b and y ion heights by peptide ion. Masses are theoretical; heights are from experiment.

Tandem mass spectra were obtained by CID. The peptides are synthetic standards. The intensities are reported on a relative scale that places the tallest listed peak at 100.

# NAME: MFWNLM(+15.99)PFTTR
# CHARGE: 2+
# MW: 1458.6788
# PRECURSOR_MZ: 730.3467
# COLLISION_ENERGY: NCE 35
> 621.336	100 <y5+>
> 768.371	54 <y6+>
> 591.292	48 <y9++>
> 839.358	47 <b6+>
> 692.323	20 <b5+>
> 995.498	20 <y8+>
> 1181.577	14 <y9+>
> 881.455	13 <y7+>
> 664.826	9 <y10++>
> 377.214	8 <y3+>
> 465.195	6 <b3+>
> 1083.479	6 <b8+>
> 1184.527	6 <b9+>
> 276.167	5 <y2+>
> 579.238	5 <b4+>
> 279.116	3 <b2+>
> 498.253	3 <y8++>
> 524.283	2 <y4+>
> 936.411	2 <b7+>
> 1285.574	2 <b10+>

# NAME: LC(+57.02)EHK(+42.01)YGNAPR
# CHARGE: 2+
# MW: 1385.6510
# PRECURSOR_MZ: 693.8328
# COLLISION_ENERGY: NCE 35
> 677.337	100 <y6+>
> 847.442	61 <y7+>
> 514.273	54 <y5+>
> 492.754	42 <y8++>
> 637.291	39 <y10++>
> 710.329	38 <b5+>
> 984.501	36 <y8+>
> 873.392	33 <b6+>
> 1113.544	28 <y9+>
> 557.275	25 <y9++>
> 1115.494	24 <b9+>
> 272.172	17 <y2+>
> 540.224	16 <b4+>
> 1044.457	13 <b8+>
> 343.209	8 <y3+>
> 457.252	7 <y4+>
> 930.414	6 <b7+>
> 274.122	5 <b2+>
> 403.165	5 <b3+>
> 437.200	3 <b6++>
> 558.251	3 <b9++>
> 1212.547	2 <b10+>
> 257.640	1 <y5++>
> 522.732	1 <b8++>
> 606.777	1 <b10++>

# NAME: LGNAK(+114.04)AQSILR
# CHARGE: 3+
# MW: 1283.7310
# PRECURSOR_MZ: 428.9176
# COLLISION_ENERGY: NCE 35
> 488.319	100 <y4+>
> 399.217	44 <b7++>
> 586.331	41 <y10++>
> 557.820	33 <y9++>
> 401.287	31 <y3+>
> 299.669	28 <b5++>
> 335.188	28 <b6++>
> 598.331	27 <b5+>
> 344.211	26 <y6++>
> 288.203	24 <y2+>
> 356.193	20 <b4+>
> 500.799	19 <y8++>
> 616.378	19 <y5+>
> 465.280	16 <y7++>
> 669.368	16 <b6+>
> 308.692	12 <y5++>
> 687.415	11 <y6+>
> 171.113	9 <b2+>
> 285.156	9 <b3+>
> 442.733	8 <b8++>
> 499.275	6 <b9++>
> 175.119	5 <y1+>
> 244.663	4 <y4++>
> 201.147	3 <y3++>
> 555.817	3 <b10++>
> 797.426	3 <b7+>

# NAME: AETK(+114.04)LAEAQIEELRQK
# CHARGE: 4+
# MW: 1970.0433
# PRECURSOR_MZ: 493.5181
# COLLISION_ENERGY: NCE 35
> 590.995	100 <y14+++>
> 622.336	62 <y10++>
> 657.854	62 <y11++>
> 557.814	48 <y9++>
> 522.296	19 <y8++>
> 438.905	18 <y11+++>
> 458.267	13 <y7++>
> 364.701	11 <b6++>
> 714.396	11 <y12++>
> 201.087	10 <b2+>
> 585.312	10 <b10++>
> 329.182	7 <b5++>
> 464.740	7 <b8++>
> 372.212	6 <y9+++>
> 429.222	6 <b7++>
> 305.847	5 <y7+++>
> 401.725	5 <y6++>
> 415.226	4 <y10+++>
> 272.682	3 <y4++>
> 528.770	3 <b9++>
> 544.357	3 <y4+>
> 728.394	3 <b6+>
> 302.135	2 <b3+>
> 337.203	2 <y5++>
> 634.009	2 <y15+++>
> 348.533	1 <y8+++>
> 857.436	1 <b7+>

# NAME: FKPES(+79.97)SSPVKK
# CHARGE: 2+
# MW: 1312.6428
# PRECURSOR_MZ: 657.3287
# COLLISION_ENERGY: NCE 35
> 1038.487	100 <y9+>
> 1039.450	46 <b9+>
> 940.381	43 <b8+>
> 276.171	41 <b2+>
> 471.329	32 <y4+>
> 645.393	28 <y6+>
> 519.747	24 <y9++>
> 520.228	17 <b9++>
> 812.391	12 <y7+>
> 941.434	12 <y8+>
> 558.361	9 <y5+>
> 584.276	9 <b10++>
> 1167.545	8 <b10+>
> 502.266	7 <b4+>
> 843.328	6 <b7+>
> 275.208	4 <y2+>
> 406.699	4 <y7++>
> 1166.582	4 <y10+>
> 374.276	3 <y3+>
> 422.168	3 <b7++>
> 335.136	1 <b5++>
> 669.264	1 <b5+>
> 756.296	1 <b6+>

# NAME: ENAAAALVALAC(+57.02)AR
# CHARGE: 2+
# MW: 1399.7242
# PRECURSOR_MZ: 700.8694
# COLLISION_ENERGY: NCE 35
> 477.224	100 <y4+>
> 406.187	93 <y3+>
> 661.345	85 <y6+>
> 995.552	64 <b11+>
> 590.308	63 <y5+>
> 924.515	59 <b10+>
> 760.413	53 <y7+>
> 811.431	41 <b9+>
> 873.497	32 <y8+>
> 944.535	31 <y9+>
> 740.394	28 <b8+>
> 641.325	14 <b7+>
> 1015.572	14 <y10+>
> 457.204	9 <b5+>
> 528.241	8 <b6+>
> 1155.583	8 <b12+>
> 246.156	7 <y2+>
> 1086.609	7 <y11+>
> 1226.620	7 <b13+>
> 1157.646	4 <y12+>
> 315.130	3 <b3+>
> 386.167	2 <b4+>
> 244.093	1 <b2+>

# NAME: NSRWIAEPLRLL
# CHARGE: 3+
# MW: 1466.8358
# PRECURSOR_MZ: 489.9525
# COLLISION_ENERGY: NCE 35
> 611.424	100 <y5+>
> 306.216	93 <y5++>
> 429.217	58 <b7++>
> 612.336	36 <b10++>
> 857.426	25 <b7+>
> 477.743	23 <b8++>
> 740.466	15 <y6+>
> 668.878	14 <b11++>
> 364.696	13 <b6++>
> 728.384	13 <b6+>
> 406.255	12 <y7++>
> 657.347	12 <b5+>
> 370.737	9 <y6++>
> 811.504	8 <y7+>
> 514.371	7 <y4+>
> 462.797	6 <y8++>
> 677.404	6 <y11++>
> 329.177	5 <b5++>
> 401.287	5 <y3+>
> 633.888	5 <y10++>
> 201.147	4 <y3++>
> 245.186	3 <y2+>
> 358.183	3 <b3+>
> 544.263	3 <b4+>
> 534.285	1 <b9++>

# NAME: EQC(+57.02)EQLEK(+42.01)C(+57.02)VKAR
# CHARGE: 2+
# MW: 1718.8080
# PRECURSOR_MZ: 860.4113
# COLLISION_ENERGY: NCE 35
> 731.861	100 <y11++>
> 795.890	82 <y12++>
> 932.498	76 <y7+>
> 803.456	68 <y6+>
> 1045.582	55 <y8+>
> 633.350	51 <y5+>
> 374.251	34 <y3+>
> 1173.641	29 <y9+>
> 473.319	19 <y4+>
> 1302.683	18 <y10+>
> 418.139	15 <b3+>
> 788.324	14 <b6+>
> 1087.472	10 <b8+>
> 1346.572	10 <b10+>
> 1462.714	10 <y11+>
> 246.156	9 <y2+>
> 587.324	9 <y9++>
> 1545.704	9 <b12+>
> 673.789	8 <b10++>
> 917.367	7 <b7+>
> 1247.503	7 <b9+>
> 651.845	4 <y10++>
> 675.240	4 <b5+>
> 547.182	3 <b4+>
> 258.108	2 <b2+>
> 402.231	2 <y6++>
> 466.753	2 <y7++>
> 523.295	2 <y8++>
> 544.240	2 <b8++>
> 773.355	2 <b12++>
> 1474.667	2 <b11+>
> 737.837	1 <b11++>

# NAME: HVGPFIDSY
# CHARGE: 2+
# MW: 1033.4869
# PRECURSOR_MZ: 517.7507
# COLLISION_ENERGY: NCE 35
> 651.361	100 <b6+>
> 853.420	99 <b8+>
> 766.388	66 <b7+>
> 384.140	53 <y3+>
> 182.081	49 <y1+>
> 427.214	47 <b8++>
> 269.113	41 <y2+>
> 538.277	31 <b5+>
> 497.224	11 <y4+>
> 269.642	4 <b5++>
> 326.184	3 <b6++>
> 741.345	3 <y6+>
> 237.135	2 <b2+>
> 798.367	2 <y7+>

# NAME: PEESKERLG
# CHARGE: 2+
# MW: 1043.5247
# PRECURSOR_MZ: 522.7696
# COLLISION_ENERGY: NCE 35
> 818.437	100 <y7+>
> 474.267	87 <y4+>
> 689.394	81 <y6+>
> 485.254	42 <b8++>
> 227.103	40 <b2+>
> 356.145	32 <b3+>
> 428.712	26 <b7++>
> 602.362	25 <y5+>
> 443.177	23 <b4+>
> 345.224	21 <y3+>
> 947.479	17 <y8+>
> 409.722	15 <y7++>
> 571.272	15 <b5+>
> 700.315	6 <b6+>
> 856.416	4 <b7+>
> 286.140	2 <b5++>
> 301.685	2 <y5++>